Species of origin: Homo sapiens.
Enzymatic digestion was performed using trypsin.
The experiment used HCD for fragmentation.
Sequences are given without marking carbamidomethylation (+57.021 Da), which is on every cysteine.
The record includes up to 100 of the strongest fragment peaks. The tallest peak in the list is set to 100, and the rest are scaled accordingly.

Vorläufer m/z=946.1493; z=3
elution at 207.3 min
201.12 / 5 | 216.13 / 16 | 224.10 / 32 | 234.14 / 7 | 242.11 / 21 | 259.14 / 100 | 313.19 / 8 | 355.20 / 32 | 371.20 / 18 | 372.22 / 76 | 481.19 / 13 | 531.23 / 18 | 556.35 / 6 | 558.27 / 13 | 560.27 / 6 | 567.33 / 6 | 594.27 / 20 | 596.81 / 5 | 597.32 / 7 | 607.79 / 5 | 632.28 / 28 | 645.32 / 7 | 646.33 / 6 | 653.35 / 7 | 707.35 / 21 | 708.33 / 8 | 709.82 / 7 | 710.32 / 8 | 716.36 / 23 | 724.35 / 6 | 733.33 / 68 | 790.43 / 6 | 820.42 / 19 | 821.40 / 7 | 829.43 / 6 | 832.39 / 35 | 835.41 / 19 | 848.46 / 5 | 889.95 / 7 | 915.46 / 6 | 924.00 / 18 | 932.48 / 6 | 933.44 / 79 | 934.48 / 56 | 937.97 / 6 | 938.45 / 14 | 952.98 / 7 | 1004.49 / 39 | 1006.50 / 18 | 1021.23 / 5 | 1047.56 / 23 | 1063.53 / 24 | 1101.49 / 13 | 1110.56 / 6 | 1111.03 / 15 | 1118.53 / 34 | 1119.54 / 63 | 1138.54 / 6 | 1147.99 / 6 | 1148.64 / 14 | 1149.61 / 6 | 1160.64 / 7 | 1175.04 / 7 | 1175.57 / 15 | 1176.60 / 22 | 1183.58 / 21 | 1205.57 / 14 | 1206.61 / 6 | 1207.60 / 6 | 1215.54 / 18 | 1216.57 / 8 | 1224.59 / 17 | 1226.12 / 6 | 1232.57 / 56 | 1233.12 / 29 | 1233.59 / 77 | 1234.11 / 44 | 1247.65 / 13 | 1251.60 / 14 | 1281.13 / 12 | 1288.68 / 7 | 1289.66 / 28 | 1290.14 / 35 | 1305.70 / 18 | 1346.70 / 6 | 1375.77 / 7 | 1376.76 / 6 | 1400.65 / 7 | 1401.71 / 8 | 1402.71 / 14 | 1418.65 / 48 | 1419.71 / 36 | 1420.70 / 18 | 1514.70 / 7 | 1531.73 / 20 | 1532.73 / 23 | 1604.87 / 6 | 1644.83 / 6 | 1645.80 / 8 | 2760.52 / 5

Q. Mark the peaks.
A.
201.12 → internal TV
216.13 → y(2)-H2O
234.14 → y(2)
242.11 → b(2)-NH3
259.14 → b(2)
355.20 → b(3)-NH3
371.20 → y(3)
372.22 → b(3)
481.19 → internal PMHD
531.23 → y(4)
594.27 → internal PMHDL
596.81 → b(11)++
607.79 → y(11)-H2O++
632.28 → y(5)
653.35 → b(12)++
707.35 → internal PMHDLL
709.82 → y(12)++
710.32 → y(12)++ isotope
733.33 → y(6)
832.39 → y(7)
933.44 → y(8)
1004.49 → y(9)
1101.49 → y(10)-NH3
1110.56 → y(19)-H2O++
1111.03 → y(19)-NH3++
1118.53 → y(10)
1119.54 → y(19)++
1175.04 → y(21)-NH3++
1175.57 → b(11)-NH3
1183.58 → y(21)++
1215.54 → y(11)-NH3
1224.59 → b(22)-H2O++
1232.57 → y(11)
1233.12 → y(22)++
1233.59 → b(22)++
1281.13 → y(23)-NH3++
1288.68 → b(12)-NH3
1289.66 → y(23)++
1305.70 → b(12)
1400.65 → y(12)-H2O
1418.65 → y(12)
1514.70 → y(13)-NH3
1531.73 → y(13)
1532.73 → y(13) isotope
1604.87 → b(14)
1644.83 → y(14)

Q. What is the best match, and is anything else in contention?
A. [Carbamyl]-SKIVGAPMHDLLLWNNATVTTCHSK
Confidence: 90%
Could also be: SK[Carbamyl]IVGAPMHDLLLWNNATVTTCHSK, 5%

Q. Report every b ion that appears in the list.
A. b2, b3, b11, b12, b14 and b22.

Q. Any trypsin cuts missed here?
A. Number missed: 1, directly after K2.